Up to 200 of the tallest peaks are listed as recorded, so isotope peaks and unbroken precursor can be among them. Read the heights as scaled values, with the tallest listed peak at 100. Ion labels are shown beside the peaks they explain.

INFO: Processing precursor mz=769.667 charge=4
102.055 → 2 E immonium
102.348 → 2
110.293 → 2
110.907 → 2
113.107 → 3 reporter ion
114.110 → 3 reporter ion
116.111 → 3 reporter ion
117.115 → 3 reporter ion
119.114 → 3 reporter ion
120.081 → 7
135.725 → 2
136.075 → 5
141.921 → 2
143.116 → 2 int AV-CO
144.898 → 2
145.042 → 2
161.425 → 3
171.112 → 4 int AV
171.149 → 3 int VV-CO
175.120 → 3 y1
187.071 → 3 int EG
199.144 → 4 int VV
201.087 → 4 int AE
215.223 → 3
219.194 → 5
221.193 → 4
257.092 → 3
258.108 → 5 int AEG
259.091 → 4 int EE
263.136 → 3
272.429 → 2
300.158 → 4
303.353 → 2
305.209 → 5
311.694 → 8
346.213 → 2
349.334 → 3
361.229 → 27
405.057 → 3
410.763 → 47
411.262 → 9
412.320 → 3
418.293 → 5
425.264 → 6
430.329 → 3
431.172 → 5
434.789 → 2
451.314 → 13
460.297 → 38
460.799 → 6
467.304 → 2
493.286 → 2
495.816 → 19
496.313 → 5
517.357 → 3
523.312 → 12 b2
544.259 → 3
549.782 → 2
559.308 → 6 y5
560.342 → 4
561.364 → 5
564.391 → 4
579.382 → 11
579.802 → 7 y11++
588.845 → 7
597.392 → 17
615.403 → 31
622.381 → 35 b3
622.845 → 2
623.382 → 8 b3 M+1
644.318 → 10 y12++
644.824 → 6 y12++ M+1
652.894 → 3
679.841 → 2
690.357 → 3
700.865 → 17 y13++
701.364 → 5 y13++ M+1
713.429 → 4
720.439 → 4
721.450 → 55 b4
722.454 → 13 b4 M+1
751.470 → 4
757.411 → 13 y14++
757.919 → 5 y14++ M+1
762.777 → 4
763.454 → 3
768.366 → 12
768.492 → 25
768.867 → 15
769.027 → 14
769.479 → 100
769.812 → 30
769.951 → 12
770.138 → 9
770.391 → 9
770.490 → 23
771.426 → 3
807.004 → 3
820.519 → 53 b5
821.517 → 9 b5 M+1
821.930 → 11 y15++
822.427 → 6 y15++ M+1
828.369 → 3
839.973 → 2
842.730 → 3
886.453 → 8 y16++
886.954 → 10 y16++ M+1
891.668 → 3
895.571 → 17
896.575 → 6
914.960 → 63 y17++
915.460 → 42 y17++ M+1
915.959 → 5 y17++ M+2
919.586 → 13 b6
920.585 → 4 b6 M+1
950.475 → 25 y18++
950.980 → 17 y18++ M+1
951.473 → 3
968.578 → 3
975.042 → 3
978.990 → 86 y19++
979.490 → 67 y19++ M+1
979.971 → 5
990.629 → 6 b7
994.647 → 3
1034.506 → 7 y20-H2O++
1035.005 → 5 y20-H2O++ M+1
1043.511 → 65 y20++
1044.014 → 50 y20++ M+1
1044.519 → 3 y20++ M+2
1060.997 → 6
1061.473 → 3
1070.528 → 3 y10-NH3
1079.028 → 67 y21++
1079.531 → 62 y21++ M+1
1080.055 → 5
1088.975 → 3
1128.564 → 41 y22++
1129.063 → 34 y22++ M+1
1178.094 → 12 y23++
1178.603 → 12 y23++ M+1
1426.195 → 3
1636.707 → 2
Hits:
1. (itraq8)-FAVVVVAEGAGEELLEATNVVDRGGNR [secure, 99%]
Chemical formula: C126[13C]7H219N38[15N]O44; Explained intensity: 59%; Backbone bonds with an ion: 17 of 26; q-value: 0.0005; Precursor neutral mass: 3074.639 Da

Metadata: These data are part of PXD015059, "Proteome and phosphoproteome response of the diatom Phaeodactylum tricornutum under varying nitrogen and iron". Sample organism: Phaeodactylum tricornutum. Recorded for this sample: material: cells. The enzyme used for digestion was trypsin. MS instrument: LTQ Orbitrap Velos.